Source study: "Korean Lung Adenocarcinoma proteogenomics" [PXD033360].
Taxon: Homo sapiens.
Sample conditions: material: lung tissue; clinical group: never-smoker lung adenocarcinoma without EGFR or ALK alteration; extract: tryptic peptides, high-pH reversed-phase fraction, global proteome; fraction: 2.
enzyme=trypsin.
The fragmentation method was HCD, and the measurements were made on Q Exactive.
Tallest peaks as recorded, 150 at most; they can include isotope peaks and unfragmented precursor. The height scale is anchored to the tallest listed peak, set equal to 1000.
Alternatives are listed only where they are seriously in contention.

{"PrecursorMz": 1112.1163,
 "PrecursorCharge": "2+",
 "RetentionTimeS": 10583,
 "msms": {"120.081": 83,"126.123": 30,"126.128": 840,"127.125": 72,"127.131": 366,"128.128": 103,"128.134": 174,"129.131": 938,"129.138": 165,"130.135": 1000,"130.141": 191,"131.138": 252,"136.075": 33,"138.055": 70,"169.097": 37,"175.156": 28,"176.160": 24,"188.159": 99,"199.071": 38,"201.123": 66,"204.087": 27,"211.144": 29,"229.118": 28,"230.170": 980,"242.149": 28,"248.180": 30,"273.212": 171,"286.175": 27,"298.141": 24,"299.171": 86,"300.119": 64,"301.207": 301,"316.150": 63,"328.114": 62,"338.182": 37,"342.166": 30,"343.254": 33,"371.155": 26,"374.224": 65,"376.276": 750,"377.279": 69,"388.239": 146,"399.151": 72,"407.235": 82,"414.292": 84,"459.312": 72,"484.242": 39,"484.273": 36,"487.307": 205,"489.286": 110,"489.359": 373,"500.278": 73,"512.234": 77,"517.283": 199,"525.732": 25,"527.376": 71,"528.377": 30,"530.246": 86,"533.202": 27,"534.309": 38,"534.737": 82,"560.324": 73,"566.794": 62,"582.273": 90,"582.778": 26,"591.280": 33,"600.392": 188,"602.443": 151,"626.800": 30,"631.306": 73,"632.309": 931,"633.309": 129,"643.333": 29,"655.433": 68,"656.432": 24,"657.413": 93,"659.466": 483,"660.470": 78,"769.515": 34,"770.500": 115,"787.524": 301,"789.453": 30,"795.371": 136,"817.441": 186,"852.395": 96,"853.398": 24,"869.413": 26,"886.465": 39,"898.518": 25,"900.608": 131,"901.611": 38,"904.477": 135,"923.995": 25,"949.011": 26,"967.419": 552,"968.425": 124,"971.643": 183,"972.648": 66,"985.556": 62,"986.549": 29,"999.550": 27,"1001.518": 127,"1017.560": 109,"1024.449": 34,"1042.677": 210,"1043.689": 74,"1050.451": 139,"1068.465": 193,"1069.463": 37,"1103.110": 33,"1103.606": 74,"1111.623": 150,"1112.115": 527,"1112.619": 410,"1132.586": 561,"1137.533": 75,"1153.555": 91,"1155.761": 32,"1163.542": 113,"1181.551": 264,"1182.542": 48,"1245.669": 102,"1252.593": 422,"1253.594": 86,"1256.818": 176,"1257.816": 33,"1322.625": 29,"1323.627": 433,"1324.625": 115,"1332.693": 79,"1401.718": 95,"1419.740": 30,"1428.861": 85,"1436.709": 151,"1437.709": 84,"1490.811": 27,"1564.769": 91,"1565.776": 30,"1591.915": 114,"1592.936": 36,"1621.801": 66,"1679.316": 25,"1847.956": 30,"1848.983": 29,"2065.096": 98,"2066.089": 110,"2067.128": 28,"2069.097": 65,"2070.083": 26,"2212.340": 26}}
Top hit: (tmt)-ASEDYGDTLAAIQGLLK(tmt)
Confidence: 99%
Monoisotopic mass: 2222.2200 Da | Precursor error: -0.9 ppm | Bond coverage: 16 of 16 | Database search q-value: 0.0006 | Source protein: Spectrin alpha chain, non-erythrocytic 1 (SPTAN1, Q13813) | Protein positions: 1894-1910 | Order taken from the database: none
Fragment matches: 126.123 (tag reporter); 126.128 (tag reporter); 127.125 (tag reporter); 127.131 (tag reporter); 128.128 (tag reporter); 128.134 (tag reporter); 129.131 (tag reporter); 129.138 (tag reporter); 130.135 (tag reporter); 130.141 (tag reporter); 131.138 (tag reporter); 136.075 (imm Y); 230.170 (intact tag); 242.149 (int(IQ)); 273.212 (a1); 286.175 (int(TLA)); 299.171 (int(IQG)); 301.207 (b1); 376.276 (y1); 377.279 (y1 isotope); 388.239 (b2); 489.286 (a3); 489.359 (y2); 517.283 (b3); 602.443 (y3); 632.309 (b4); 633.309 (b4 isotope); 659.466 (y4); 660.470 (y4 isotope); 770.500 (y5-NH3); 787.524 (y5); 795.371 (b5); 852.395 (b6); 853.398 (b6 isotope); 900.608 (y6); 901.611 (y6 isotope); 967.419 (b7); 968.425 (b7 isotope); 971.643 (y7); 972.648 (y7 isotope); 1042.677 (y8); 1043.689 (y8 isotope); 1050.451 (b8-H2O); 1068.465 (b8); 1069.463 (b8 isotope); 1103.110 (p-H2O++); 1103.606 (p-NH3++); 1112.115 (p++); 1112.619 (p++ isotope); 1153.555 (a9); 1155.761 (y9); 1163.542 (b9-H2O); 1181.551 (b9); 1252.593 (b10); 1253.594 (b10 isotope); 1256.818 (y10); 1257.816 (y10 isotope); 1323.627 (b11); 1324.625 (b11 isotope); 1428.861 (y12); 1436.709 (b12); 1437.709 (b12 isotope); 1564.769 (b13); 1565.776 (b13 isotope); 1591.915 (y13); 1621.801 (b14); 1847.956 (b16)